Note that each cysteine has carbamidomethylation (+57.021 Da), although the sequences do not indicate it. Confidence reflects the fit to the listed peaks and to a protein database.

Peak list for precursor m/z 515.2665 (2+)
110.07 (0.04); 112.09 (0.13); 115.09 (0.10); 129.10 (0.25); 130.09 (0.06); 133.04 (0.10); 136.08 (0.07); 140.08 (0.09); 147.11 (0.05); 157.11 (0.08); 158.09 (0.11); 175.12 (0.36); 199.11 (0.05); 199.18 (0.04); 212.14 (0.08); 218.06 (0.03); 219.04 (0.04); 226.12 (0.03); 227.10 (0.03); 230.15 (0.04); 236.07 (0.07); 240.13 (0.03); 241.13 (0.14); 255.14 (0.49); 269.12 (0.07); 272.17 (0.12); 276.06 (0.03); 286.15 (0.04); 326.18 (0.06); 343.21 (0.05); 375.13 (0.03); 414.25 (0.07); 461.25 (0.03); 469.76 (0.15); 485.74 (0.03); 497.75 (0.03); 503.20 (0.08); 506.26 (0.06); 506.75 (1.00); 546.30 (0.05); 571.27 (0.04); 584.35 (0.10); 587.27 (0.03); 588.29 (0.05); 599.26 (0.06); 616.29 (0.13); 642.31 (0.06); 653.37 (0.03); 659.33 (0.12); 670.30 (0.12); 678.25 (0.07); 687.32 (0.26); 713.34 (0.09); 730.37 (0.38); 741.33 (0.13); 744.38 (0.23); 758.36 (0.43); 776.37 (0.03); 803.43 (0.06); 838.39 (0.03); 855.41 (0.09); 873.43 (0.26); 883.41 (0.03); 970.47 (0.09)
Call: RECGLAAPR, firm, 99%
Modifications: only the fixed ones; Monoisotopic mass: 1028.5185 Da; Precursor mass error: -0.1 ppm; Neutral mass: 1028.518 Da; Order not fixed by the main ion series: none
Matched peaks: R-NH3 immonium at 112.09; C(cam) immonium at 133.04; y_1-H2O at 157.11; y_1-NH3 at 158.09; y_1 at 175.12; int(CG) at 218.06; int(AAP) at 240.13; y_2-NH3 at 255.14; b_2-NH3 at 269.12; y_2 at 272.17; b_2 at 286.15; y_3-NH3 at 326.18; y_3 at 343.21; y_4 at 414.25; b_4 at 503.20; parent-H2O(2+) at 506.26; parent-NH3(2+) at 506.75; y_6 at 584.35; a_5 at 588.29; b_5-NH3 at 599.26; b_5 at 616.29; a_6 at 659.33; b_6-NH3 at 670.30; b_6 at 687.32; a_7 at 730.37; b_7-NH3 at 741.33; y_7 at 744.38; b_7 at 758.36; b_8-NH3 at 838.39; b_8 at 855.41; y_8 at 873.43

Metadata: The sample: run type: standard. Precursors were fragmented using HCD. Origin: chemical peptide synthesis.